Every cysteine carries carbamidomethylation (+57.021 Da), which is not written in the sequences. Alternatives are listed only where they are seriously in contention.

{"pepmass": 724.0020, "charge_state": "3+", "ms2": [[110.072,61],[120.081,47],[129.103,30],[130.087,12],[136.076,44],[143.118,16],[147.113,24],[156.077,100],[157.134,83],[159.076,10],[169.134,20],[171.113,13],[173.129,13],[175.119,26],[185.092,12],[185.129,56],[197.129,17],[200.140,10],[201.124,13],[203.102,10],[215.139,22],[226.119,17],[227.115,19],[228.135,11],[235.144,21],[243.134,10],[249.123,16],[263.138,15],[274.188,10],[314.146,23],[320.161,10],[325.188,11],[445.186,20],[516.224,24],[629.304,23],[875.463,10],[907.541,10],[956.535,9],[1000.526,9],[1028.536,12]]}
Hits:
1. LASDGM[Oxidation]TEHVENQLLAMSAH: probable, 90%
Mods: oxidation on M6; Chemical formula: C89H144N26O33S2; Error: +0.5 ppm; Explained intensity: 46%; Cleavages seen: 7 of 19; Termini: one end was not made by the enzyme
Matched peaks: 110.072 [Imm-H], 156.077 [y_1], 157.134 [a_2], 159.076 [internal AS], 185.129 [b_2], 227.115 [y_2], 314.146 [y_3], 445.186 [y_4], 516.224 [y_5], 629.304 [y_6]

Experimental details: Species listed for the study: Spodoptera frugiperda and Trichoplusia ni. Sample details: strain: Sf21; material: cells; extract: tryptic peptides, high pH reversed-phase prefractionated; method: MaxQuant Andromeda peak list, HCD FTMS. The digestion used trypsin. Fragment m/z values are singly charged equivalents where a charge could be assigned, and as recorded otherwise.